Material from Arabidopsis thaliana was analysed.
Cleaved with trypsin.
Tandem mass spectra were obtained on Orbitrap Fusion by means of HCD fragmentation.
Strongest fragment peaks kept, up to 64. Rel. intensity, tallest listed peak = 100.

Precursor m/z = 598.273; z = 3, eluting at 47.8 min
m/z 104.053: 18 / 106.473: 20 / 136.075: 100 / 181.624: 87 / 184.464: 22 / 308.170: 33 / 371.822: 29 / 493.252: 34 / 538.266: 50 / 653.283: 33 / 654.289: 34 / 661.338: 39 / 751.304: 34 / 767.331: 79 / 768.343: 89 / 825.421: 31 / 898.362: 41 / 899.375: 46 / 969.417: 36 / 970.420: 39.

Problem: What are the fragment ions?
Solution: 538.266 (y4) | 653.283 (y5 +D) | 767.331 (y6 +N) | 898.362 (y7 +M) | 969.417 (y8 +A) | 308.170 (b3 +VAH) | 493.252 (b5 +NA) | 661.338 (b7 +PA) | 104.053 (imm(M)) | 136.075 (imm(Y)) | 970.420 (y8 13C)

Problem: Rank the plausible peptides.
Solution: VAHNAPAYAMNDEFSR (confidence 0.99)

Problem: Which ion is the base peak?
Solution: m/z 136.075 is assigned as imm(Y), that is, the immonium ion of tyrosine.

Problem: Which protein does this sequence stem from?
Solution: Vesicle-associated membrane protein 714 (VAMP714, Q9FMR5), residues 95 to 110; number of other genes with the same peptide: 1.

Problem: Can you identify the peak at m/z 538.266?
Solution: The ion y4 gives the peak at m/z 538.266; it corresponds to the last 4 residues (EFSR), charge 1+.

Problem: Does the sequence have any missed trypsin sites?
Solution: The peptide contains none.